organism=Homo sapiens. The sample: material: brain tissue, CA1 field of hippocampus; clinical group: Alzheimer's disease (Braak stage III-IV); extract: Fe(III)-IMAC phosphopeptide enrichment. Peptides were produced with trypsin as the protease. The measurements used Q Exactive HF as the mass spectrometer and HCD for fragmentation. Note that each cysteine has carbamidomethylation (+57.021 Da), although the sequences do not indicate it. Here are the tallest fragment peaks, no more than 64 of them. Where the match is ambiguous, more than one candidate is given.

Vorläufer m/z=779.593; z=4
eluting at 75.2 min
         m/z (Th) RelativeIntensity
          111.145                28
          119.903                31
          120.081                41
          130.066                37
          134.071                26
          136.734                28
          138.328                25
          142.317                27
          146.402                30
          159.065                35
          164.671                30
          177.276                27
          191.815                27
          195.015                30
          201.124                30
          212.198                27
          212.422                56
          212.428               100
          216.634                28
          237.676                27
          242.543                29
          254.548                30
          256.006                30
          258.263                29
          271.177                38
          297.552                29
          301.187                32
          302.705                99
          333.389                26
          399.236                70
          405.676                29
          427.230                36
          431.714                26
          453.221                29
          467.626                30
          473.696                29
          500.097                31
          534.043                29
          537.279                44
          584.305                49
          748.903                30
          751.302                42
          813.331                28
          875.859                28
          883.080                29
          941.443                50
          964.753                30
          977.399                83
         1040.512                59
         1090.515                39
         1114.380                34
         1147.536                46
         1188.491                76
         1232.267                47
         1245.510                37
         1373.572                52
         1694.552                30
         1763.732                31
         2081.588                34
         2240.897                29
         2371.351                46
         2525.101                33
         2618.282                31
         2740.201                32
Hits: {"GLGAGAGAGGSAGGVGATGGAGCAGAGPGGPES(+79.97)PDAGPK": "90%"}
Mods: phosphorylation on S33; Molecular formula: C122H196N41O51PS; Theoretical neutral mass: 3114.3462 Da; Bonds covered: 10 of 38; Protein: Metabotropic glutamate receptor 5 (GRM5, P41594); Residues: 960-998; Species: Homo sapiens; Order taken from the database: G1-A6, G7-G14, G16-A24, G25-A26, P28-G30, P31-E32, P34-A36, G37-K39
Peak identities:
ion	m/z
y3	301.187
a6	399.236
b6	427.230
b8-H2O	537.279
y6	584.305
y7	751.302
b14	941.443
y9	977.399
b15	1040.512
y12-H3PO4	1090.515
y13-H3PO4	1147.536
y12	1188.491
y13	1245.510
y15	1373.572